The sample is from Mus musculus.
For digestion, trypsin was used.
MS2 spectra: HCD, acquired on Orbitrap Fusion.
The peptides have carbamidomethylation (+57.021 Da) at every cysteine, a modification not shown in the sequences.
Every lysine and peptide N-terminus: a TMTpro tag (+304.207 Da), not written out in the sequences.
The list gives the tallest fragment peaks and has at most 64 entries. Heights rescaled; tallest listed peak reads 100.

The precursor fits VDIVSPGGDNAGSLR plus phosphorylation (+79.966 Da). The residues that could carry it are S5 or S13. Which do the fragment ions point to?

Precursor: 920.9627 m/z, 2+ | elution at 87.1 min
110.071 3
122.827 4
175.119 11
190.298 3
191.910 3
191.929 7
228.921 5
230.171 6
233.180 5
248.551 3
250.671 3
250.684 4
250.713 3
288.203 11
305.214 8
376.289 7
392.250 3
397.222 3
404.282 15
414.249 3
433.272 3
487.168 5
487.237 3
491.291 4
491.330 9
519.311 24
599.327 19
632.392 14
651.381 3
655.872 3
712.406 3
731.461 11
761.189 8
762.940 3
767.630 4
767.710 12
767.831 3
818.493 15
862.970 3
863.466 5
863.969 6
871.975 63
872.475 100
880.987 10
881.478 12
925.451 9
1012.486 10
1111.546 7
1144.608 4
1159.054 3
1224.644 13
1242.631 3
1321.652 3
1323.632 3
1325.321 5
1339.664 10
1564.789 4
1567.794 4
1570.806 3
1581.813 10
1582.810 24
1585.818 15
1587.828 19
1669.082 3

The fragment evidence, b5 at 818.493 and b9 at 1144.608, agrees with S13 but not with S5. The modification sits at S13, so the peptide is VDIVSPGGDNAGS(ph)LR.

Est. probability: 0.99
Explained peaks:
175.119  y1
288.203  y2
305.214  whole tag
376.289  a1
404.282  b1
414.249  y4-H3PO4
519.311  b2
599.327  y6-H3PO4
632.392  b3
731.461  b4
818.493  b5
871.975  precursor-H3PO4++
872.475  precursor-H3PO4++ 13C
925.451  y10-H3PO4
1012.486  y11-H3PO4
1111.546  y12-H3PO4
1144.608  b9
1339.664  y14-H3PO4